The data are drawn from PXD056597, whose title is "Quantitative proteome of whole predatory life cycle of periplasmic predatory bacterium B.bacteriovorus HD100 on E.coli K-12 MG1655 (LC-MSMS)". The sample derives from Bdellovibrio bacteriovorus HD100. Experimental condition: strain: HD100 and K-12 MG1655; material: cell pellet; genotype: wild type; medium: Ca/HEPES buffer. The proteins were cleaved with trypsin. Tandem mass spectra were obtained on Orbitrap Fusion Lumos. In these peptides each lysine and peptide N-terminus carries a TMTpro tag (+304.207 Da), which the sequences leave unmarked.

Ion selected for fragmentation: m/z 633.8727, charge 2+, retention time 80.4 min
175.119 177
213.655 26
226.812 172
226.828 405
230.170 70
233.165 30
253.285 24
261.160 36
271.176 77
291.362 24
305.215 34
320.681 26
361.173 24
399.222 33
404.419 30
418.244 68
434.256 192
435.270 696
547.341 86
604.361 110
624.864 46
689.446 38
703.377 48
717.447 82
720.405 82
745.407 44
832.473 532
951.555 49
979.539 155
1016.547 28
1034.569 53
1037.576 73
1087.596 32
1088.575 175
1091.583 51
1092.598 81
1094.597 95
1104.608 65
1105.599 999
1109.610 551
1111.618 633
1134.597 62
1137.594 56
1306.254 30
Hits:
1. ELGLDFIR, 0.99
Chemical formula: C52[13C]7H96N12[15N]2O16
Error: +0.3 ppm
Explained intensity: 38%
Backbone bonds with an ion: 7 of 7
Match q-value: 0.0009
Protein match: protein-secreting ATPase (Bd1596, Q6MMN0)
Observed mass: 1265.731 Da
Peak assignments: 175.119: y1+, 271.176: y2-NH3+, 305.215: intact tag, 399.222: internal LGLD, 418.244: y3-NH3+, 434.256: b1+, 435.270: y3+, 547.341: b2+, 604.361: b3+, 624.864: precursor-H2O++, 689.446: a4+, 703.377: y6-NH3+, 717.447: b4+, 720.405: y6+, 832.473: b5+, 979.539: b6+